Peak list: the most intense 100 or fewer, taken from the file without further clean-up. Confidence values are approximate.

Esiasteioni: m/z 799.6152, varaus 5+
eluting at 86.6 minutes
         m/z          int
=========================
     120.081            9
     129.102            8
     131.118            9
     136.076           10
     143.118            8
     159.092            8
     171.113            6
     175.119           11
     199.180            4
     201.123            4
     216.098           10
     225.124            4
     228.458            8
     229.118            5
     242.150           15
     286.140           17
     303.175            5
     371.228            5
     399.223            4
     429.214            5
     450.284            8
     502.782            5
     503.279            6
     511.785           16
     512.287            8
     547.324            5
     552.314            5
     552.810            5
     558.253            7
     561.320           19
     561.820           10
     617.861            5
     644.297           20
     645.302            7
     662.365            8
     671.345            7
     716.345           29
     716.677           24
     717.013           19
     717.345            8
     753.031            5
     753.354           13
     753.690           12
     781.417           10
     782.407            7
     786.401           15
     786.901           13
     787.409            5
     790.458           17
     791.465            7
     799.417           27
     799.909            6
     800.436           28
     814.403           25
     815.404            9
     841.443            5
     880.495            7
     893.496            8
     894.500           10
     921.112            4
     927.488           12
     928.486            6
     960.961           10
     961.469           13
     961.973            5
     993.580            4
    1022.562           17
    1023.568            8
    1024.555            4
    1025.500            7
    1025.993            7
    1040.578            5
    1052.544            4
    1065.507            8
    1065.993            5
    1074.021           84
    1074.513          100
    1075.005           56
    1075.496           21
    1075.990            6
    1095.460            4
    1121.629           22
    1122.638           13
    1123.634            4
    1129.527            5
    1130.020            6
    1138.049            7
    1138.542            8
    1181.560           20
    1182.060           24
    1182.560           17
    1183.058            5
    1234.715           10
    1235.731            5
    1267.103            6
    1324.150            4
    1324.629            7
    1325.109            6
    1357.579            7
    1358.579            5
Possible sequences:
1) LQTTVHTLQVIIDGLSQPESFDFRTDFDKPDFKR - almost certain, 99%
Bonds covered: 16 of 33 | Protein's organism: Homo sapiens | Precursor neutral mass: 3993.040 Da
Fragment matches: 175.119: y1, 450.284: y3, 662.365: y5, 790.458: y6, 1052.544: y8, 786.401: y12++, 960.961: y15++, 1074.021: y17++, 716.345: y17+++, 1138.049: y18++, 1181.560: y19++, 242.150: b2, 781.417: b7, 894.500: b8, 1022.562: b9, 511.785: b9++, 1121.629: b10, 561.320: b10++, 1234.715: b11, 617.861: b11++, 1065.507: y17-NH3++, 1129.527: y18-NH3++, 225.124: b2-NH3, 502.782: b9-H2O++, 552.314: b10-H2O++, 552.810: b10-NH3++, 143.118: internal GL-CO, 171.113: internal GL, 201.123: internal TV, 216.098: internal SQ, 229.118: internal ID, 286.140: internal IDG, 399.223: internal IIDG, 120.081: imm. F, 512.287: b9++ isotope, 561.820: b10++ isotope, 716.677: y17+++ isotope, 717.013: y17+++ 2nd isotope, 717.345: y17+++ 3rd isotope, 786.901: y12++ isotope, 787.409: y12++ 2nd isotope, 791.465: y6 isotope, 961.469: y15++ isotope, 961.973: y15++ 2nd isotope, 1023.568: b9 isotope, 1122.638: b10 isotope, 1123.634: b10 2nd isotope, 1130.020: y18-NH3++ isotope, 1138.542: y18++ isotope, 1182.060: y19++ isotope, 1182.560: y19++ 2nd isotope, 1183.058: y19++ 3rd isotope
Probable co-eluting peptide: EIWELIGIPEDQR, 2+, precursor 799.42. Ions: 303.175: y2, 429.214: b3, 558.253: b4, 644.297: y5, 671.345: b5, 814.403: y7, 841.443: b7, 927.488: y8, 1040.578: y9

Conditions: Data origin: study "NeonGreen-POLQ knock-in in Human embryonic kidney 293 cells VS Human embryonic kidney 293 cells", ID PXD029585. Biological source: Homo sapiens. Sample details: strain: HEK-293T; material: nuclear extract; extract: mNeonGreen-Trap immunoprecipitation. Cleaved with trypsin. Instrument: Orbitrap Exploris 480; fragmentation: HCD.